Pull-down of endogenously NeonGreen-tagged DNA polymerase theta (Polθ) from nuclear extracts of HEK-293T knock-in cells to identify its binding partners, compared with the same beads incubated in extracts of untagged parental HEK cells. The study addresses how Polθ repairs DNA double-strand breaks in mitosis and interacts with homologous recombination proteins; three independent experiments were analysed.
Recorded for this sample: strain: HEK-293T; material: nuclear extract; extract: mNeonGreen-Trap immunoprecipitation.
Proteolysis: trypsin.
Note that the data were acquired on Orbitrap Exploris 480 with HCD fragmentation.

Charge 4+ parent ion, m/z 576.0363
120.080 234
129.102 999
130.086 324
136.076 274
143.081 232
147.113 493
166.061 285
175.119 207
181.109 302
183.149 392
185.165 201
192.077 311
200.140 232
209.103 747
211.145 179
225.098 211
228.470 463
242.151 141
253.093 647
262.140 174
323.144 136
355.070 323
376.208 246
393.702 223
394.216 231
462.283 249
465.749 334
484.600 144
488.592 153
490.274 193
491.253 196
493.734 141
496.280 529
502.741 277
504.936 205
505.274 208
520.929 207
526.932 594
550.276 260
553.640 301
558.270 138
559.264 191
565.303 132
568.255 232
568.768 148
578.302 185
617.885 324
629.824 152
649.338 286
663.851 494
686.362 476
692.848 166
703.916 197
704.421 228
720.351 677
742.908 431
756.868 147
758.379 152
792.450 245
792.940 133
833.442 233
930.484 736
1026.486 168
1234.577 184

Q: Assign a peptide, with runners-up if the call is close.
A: AHNLNVHMSMVHPLTQTQDK, 0.99

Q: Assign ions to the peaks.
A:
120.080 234 n/a
129.102 999 y1-H2O
130.086 324 y1-NH3
136.076 274 n/a
143.081 232 n/a
147.113 493 y1
166.061 285 n/a
175.119 207 n/a
181.109 302 a2
183.149 392 n/a
185.165 201 n/a
192.077 311 n/a
200.140 232 n/a
209.103 747 b2
211.145 179 n/a
225.098 211 n/a
228.470 463 n/a
242.151 141 n/a
253.093 647 n/a
262.140 174 y2
323.144 136 b3
355.070 323 n/a
376.208 246 n/a
393.702 223 b7++
394.216 231 n/a
462.283 249 n/a
465.749 334 y8++
484.600 144 n/a
488.592 153 n/a
490.274 193 n/a
491.253 196 y4
493.734 141 b9-H2O++
496.280 529 n/a
502.741 277 b9++
504.936 205 n/a
505.274 208 n/a
520.929 207 n/a
526.932 594 n/a
550.276 260 b5
553.640 301 n/a
558.270 138 n/a
559.264 191 b10-H2O++
565.303 132 n/a
568.255 232 b10++
568.768 148 n/a
578.302 185 n/a
617.885 324 n/a
629.824 152 n/a
649.338 286 b6
663.851 494 n/a
686.362 476 n/a
692.848 166 y12++
703.916 197 n/a
704.421 228 n/a
720.351 677 y6
742.908 431 n/a
756.868 147 n/a
758.379 152 y13++
792.450 245 n/a
792.940 133 n/a
833.442 233 y7
930.484 736 y8
1026.486 168 n/a
1234.577 184 b11

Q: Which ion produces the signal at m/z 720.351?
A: m/z 720.351 is identified as y6, representing the last 6 residues (TQTQDK), charge 1+.

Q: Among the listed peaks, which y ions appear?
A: y1, y2, y4, y6, y7, y8, y12 and y13.